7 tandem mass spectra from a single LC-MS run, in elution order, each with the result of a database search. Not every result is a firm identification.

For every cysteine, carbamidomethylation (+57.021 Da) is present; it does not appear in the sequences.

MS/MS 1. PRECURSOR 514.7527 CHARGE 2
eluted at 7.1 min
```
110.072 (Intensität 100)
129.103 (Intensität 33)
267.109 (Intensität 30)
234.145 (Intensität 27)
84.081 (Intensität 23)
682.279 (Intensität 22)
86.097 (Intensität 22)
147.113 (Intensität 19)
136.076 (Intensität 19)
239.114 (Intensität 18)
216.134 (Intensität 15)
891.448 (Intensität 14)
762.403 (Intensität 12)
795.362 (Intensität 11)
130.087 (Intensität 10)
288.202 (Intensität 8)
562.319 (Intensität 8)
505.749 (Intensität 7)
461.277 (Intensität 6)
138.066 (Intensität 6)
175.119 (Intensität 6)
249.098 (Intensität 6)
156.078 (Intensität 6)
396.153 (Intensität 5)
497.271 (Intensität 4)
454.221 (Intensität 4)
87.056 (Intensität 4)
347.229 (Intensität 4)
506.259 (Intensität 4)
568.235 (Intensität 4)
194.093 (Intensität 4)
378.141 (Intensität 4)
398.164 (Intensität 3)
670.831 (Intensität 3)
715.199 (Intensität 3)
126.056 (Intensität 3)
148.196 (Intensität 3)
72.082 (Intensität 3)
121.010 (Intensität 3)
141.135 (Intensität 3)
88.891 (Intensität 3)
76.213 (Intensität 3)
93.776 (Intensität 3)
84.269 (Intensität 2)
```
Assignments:
147.113 y_1
234.145 y_2
347.229 y_3
461.277 y_5
562.319 y_6
762.403 y_8
891.448 y_9
267.109 b_2
396.153 b_3
568.235 b_5
682.279 b_7
795.362 b_8
129.103 y_1-H2O
130.087 y_1-NH3
216.134 y_2-H2O
249.098 b_2-H2O
378.141 b_3-H2O
239.114 a_2
505.749 precursor-H2O²⁺
84.081 immonium K-NH3
86.097 immonium L/I
110.072 immonium H
Peptide matches:
1) HEEATGGISK: 90%

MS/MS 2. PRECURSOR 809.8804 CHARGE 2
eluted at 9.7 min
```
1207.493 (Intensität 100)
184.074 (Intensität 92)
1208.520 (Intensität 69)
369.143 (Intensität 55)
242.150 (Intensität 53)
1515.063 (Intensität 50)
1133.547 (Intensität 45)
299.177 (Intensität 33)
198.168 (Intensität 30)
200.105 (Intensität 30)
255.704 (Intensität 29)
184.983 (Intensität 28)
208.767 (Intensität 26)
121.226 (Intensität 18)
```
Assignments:
1207.493 y_12
242.150 b_3
200.105 internal GAA
Peptide matches:
1) IGAAVGSNNGNSSSNNR: 60%
2) something else: 40%

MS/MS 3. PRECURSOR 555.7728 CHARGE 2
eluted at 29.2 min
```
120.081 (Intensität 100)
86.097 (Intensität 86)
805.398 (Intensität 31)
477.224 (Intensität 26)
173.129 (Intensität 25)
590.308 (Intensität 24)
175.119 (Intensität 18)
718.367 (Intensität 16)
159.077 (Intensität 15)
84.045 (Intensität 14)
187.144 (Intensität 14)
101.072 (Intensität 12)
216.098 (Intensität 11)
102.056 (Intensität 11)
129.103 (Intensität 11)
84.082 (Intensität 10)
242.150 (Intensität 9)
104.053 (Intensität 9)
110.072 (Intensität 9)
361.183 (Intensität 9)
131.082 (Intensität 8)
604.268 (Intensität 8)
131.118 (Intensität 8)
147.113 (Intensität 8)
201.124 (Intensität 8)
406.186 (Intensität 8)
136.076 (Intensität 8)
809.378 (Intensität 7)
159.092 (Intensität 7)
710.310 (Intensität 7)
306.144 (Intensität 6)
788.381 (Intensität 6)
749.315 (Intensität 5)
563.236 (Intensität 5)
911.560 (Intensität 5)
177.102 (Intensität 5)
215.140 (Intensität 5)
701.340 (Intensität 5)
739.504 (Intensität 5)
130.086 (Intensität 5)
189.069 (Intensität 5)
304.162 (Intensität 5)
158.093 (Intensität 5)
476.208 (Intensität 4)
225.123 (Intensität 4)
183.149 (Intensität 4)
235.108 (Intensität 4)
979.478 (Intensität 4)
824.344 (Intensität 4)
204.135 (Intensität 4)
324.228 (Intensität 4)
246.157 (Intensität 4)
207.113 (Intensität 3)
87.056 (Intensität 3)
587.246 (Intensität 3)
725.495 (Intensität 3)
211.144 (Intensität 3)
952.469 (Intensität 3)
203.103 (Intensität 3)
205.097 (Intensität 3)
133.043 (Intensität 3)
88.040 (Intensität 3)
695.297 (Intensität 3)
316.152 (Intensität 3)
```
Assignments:
175.119 y_1
246.157 y_2
406.186 y_3
477.224 y_4
590.308 y_5
718.367 y_6
805.398 y_7
952.469 y_8
159.077 b_2
306.144 b_3
158.093 y_1-NH3
701.340 y_6-NH3
131.082 a_2
177.102 internal GF-CO
205.097 internal GF
207.113 internal FS-CO
216.098 internal SQ
235.108 internal FS
242.150 internal QL
84.045 immonium Q-NH3
86.097 immonium L/I
101.072 immonium Q
120.081 immonium F
133.043 immonium C(cam)
Peptide matches:
1) TGFSQLACAR: 99%

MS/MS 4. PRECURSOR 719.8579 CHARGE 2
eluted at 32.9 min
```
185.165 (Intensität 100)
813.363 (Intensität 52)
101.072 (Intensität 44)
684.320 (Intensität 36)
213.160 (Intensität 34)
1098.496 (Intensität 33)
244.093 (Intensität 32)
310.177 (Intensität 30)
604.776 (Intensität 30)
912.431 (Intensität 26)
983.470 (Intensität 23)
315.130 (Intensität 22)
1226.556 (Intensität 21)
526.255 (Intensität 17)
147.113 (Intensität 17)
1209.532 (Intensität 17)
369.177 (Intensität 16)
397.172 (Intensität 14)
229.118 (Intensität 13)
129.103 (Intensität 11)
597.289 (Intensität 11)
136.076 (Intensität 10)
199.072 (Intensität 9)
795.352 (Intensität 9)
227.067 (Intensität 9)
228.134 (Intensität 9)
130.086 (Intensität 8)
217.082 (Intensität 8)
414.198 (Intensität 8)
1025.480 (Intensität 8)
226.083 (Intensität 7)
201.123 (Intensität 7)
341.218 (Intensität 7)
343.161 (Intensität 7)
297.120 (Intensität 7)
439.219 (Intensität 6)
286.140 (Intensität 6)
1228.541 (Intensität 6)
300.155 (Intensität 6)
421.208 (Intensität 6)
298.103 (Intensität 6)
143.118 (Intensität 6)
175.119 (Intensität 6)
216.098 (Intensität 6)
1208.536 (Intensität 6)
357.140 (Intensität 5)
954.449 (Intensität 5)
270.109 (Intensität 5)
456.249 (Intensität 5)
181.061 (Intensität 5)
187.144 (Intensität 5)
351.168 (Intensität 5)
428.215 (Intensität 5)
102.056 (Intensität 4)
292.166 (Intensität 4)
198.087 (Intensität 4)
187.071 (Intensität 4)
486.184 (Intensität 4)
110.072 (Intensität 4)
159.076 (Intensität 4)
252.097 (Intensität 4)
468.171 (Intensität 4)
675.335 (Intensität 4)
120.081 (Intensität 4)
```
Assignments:
147.113 y_1
310.177 y_2
439.219 y_3
526.255 y_4
597.289 y_5
684.320 y_6
813.363 y_7
912.431 y_8
983.470 y_9
1098.496 y_10
1226.556 y_11
213.160 b_2
341.218 b_3
456.249 b_4
129.103 y_1-H2O
130.086 y_1-NH3
292.166 y_2-H2O
421.208 y_3-H2O
795.352 y_7-H2O
1208.536 y_11-H2O
1209.532 y_11-NH3
604.776 y_11-H2O²⁺
185.165 a_2
159.076 internal SA
187.071 internal DA
199.072 internal ES-H2O
201.123 internal VE-CO
216.098 internal QD-CO
217.082 internal ES
228.134 internal VQ
229.118 internal VE
244.093 internal QD
286.140 internal DAV
300.155 internal AVE
315.130 internal QDA
343.161 internal VQD
414.198 internal VQDA
101.072 immonium Q
102.056 immonium E
136.076 immonium Y
Peptide matches:
1) LVQDAVESASEYK: 99%

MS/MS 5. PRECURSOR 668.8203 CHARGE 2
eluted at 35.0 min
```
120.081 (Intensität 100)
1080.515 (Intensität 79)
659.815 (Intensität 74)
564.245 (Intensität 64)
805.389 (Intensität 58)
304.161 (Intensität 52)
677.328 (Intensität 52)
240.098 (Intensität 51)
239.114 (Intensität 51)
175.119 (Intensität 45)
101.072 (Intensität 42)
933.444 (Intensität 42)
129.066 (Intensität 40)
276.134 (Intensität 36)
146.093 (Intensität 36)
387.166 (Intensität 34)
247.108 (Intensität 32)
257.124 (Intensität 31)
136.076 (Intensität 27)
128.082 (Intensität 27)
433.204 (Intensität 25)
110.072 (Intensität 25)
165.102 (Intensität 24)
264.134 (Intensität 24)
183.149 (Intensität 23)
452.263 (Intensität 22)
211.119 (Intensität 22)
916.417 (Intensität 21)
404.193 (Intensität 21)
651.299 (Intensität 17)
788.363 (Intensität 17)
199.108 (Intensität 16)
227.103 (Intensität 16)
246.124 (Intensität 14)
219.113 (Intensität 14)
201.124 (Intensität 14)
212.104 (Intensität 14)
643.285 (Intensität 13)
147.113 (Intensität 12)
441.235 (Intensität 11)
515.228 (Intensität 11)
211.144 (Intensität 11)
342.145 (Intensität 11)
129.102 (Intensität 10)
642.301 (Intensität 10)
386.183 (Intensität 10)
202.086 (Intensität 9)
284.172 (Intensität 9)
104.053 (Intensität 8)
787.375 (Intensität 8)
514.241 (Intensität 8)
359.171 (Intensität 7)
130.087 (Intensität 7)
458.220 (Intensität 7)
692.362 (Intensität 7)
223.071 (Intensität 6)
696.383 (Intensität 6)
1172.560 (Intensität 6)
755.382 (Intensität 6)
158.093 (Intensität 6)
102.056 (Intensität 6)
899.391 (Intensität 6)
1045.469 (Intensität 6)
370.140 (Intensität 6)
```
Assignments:
175.119 y_1
304.161 y_2
433.204 y_3
564.245 y_4
677.328 y_5
805.389 y_6
933.444 y_7
1080.515 y_8
257.124 b_2
404.193 b_3
158.093 y_1-NH3
787.375 y_6-H2O
788.363 y_6-NH3
916.417 y_7-NH3
458.220 y_7-H2O²⁺
239.114 b_2-H2O
240.098 b_2-NH3
386.183 b_3-H2O
387.166 b_3-NH3
514.241 b_4-H2O
515.228 b_4-NH3
642.301 b_5-H2O
643.285 b_5-NH3
755.382 b_6-H2O
101.072 a_1
659.815 precursor-H2O²⁺
276.134 internal QF
102.056 immonium E
104.053 immonium M
120.081 immonium F
Peptide matches:
1) QQFQQIMEER: 99%

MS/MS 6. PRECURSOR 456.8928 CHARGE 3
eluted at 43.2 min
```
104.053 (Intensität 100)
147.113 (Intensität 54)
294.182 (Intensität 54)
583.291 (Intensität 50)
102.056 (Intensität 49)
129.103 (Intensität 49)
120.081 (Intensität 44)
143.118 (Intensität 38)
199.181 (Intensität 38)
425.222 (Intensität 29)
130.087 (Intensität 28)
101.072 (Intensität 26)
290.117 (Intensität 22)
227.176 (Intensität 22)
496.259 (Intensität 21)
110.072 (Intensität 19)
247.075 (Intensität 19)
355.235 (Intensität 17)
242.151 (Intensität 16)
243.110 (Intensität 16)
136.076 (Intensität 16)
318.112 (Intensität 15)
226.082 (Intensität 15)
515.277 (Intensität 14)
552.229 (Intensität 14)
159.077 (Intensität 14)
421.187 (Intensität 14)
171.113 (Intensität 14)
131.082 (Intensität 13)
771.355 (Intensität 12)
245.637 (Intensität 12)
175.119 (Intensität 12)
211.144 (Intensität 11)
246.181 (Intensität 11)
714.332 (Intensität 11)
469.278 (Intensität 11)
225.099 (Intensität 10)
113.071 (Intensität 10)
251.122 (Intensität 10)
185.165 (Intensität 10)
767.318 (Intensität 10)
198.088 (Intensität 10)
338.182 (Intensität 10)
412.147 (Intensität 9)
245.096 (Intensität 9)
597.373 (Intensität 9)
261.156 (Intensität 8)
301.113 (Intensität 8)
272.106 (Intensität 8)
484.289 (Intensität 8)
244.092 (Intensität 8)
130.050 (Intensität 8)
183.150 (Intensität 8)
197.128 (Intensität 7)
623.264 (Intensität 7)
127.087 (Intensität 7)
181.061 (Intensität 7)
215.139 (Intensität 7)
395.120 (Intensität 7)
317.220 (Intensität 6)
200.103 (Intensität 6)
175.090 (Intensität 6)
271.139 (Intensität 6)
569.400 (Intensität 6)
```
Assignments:
147.113 y_1
294.182 y_2
425.222 y_3
496.259 y_4
583.291 y_5
714.332 y_6
771.355 y_7
227.176 b_2
355.235 b_3
469.278 b_4
129.103 y_1-H2O
130.087 y_1-NH3
199.181 a_2
131.082 internal SA-CO
159.077 internal SA
226.082 internal NE-H2O
242.151 internal IQ
243.110 internal QN
244.092 internal NE
272.106 internal MSA-H2O
290.117 internal MSA
301.113 internal NEG
318.112 internal EGM
101.072 immonium Q
102.056 immonium E
104.053 immonium M
120.081 immonium F
Peptide matches:
1) IIQNEGMSAMFK: 99%

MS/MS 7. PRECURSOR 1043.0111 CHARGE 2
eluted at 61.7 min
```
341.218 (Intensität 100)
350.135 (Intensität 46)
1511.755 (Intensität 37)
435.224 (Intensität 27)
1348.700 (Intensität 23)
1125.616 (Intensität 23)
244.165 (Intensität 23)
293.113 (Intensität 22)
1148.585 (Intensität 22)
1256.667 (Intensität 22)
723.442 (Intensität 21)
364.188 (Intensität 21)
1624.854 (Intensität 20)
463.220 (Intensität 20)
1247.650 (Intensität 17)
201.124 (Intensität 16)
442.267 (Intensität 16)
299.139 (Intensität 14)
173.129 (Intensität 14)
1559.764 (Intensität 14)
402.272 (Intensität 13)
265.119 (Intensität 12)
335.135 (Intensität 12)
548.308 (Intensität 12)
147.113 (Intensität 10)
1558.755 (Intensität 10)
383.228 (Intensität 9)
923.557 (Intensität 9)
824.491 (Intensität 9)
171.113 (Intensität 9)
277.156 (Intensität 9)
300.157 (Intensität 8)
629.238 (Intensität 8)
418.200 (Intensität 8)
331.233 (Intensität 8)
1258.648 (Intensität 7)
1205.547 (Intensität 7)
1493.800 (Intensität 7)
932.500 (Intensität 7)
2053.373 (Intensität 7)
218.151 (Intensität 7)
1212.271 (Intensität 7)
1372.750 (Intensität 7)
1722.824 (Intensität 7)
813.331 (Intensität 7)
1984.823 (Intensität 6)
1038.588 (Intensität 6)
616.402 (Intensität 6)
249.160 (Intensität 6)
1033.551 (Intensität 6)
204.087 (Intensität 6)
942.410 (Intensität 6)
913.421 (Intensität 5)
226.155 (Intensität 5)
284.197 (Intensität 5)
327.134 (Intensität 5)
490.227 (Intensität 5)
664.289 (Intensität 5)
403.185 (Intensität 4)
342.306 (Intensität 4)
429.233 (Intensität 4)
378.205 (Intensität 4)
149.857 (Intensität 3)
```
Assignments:
147.113 y_1
244.165 y_2
341.218 y_3
442.267 y_4
723.442 y_7
824.491 y_8
923.557 y_9
1038.588 y_10
1125.616 y_11
1256.667 y_12
1558.755 y_15
201.124 b_2
364.188 b_3
226.155 y_2-H2O
173.129 a_2
335.135 internal YGN
383.228 internal TPAL
403.185 internal SDVT
1559.764 y_15 M+1
Peptide matches:
1) SLYYGNMMSDVTPALTPPK: 99%

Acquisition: The protease used was trypsin. Fragmentation method: HCD.